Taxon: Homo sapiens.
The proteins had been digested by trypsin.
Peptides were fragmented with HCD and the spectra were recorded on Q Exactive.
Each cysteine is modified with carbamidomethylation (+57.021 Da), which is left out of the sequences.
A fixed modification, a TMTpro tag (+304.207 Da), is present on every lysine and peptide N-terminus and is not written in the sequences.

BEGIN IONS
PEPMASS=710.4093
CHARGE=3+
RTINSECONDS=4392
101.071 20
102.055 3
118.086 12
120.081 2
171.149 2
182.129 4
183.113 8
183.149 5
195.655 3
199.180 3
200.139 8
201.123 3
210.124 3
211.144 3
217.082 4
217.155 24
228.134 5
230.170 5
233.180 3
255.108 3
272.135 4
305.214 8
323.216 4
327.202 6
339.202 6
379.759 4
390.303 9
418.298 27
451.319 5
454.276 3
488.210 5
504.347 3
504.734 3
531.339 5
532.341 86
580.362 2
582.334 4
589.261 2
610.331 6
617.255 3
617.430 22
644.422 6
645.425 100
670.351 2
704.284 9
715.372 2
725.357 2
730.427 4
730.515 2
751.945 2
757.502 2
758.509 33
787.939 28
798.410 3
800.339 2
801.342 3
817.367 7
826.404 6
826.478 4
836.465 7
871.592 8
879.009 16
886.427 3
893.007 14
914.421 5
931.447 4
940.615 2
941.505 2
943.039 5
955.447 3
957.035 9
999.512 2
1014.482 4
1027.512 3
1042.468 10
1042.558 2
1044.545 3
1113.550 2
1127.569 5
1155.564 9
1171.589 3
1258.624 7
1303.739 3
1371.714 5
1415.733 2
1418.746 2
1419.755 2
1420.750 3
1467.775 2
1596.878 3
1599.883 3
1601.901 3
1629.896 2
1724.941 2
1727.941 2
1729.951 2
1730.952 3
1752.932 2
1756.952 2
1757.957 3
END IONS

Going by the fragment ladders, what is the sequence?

For the precursor at m/z 710.4093 in charge state 3+, the neutral mass is 2128.206 Da.

For the y series, read from the C-terminus and start from water plus a proton (19.018):
y1 118.086: +99.068 = V
y2 217.155: +99.069 = V
y? 826.478: +609.323 = an unresolved gap
y? 941.505: +115.027 = D
y? 1042.558: +101.053 = T
y? 1171.589: +129.031 = E
y? 1258.624: +87.035 = S
y? 1371.714: +113.090 = L/I
Taking the last y ion from MH+ leaves 757.50 = an unresolved gap

From a start of one proton (1.007), the b ions read from the N-terminal end:
b1 418.298: +417.291 = L/I with the terminal +304.21
b2 532.341: +114.043 = N
b3 645.425: +113.084 = L/I
b4 758.509: +113.084 = L/I
b5 871.592: +113.083 = L/I
b? 1303.739: +432.147 = an unresolved gap

That gives LNLLLSETD<609.323>VV; these steps do not settle the rest. L = Leu or Ile.

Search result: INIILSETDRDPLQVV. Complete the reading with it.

- RDPLQ: calculated 609.323, observed 609.323
Peptide mass: 2128.206 Da (calculated).

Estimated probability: 99%
Peak identities: 118.09 (y1) | 217.16 (y2) | 826.48 (y7) | 941.51 (y8) | 1042.56 (y9) | 1171.59 (y10) | 1258.62 (y11) | 1371.71 (y12) | 418.30 (b1) | 532.34 (b2) | 645.43 (b3) | 758.51 (b4) | 871.59 (b5) | 1303.74 (b9) | 730.43 (b10²⁺) | 787.94 (b11²⁺) | 836.47 (b12²⁺) | 893.01 (b13²⁺) | 957.04 (b14²⁺) | 327.20 (y3-H2O) | 1467.78 (y13-NH3) | 940.62 (b6-H2O) | 390.30 (a1) | 504.35 (a2) | 617.43 (a3) | 730.52 (a4) | 183.11 (int. LS-H2O) | 183.15 (int. PL-CO) | 200.14 (int. NI-CO) | 201.12 (int. LS) | 211.14 (int. PL) | 217.08 (int. SE) | 228.13 (int. NI) | 272.14 (int. DR) | 339.20 (int. PLQ) | 488.21 (int. TDRD) | 101.07 (imm(Q)) | 102.06 (imm(E)) | 305.21 (cleaved tag)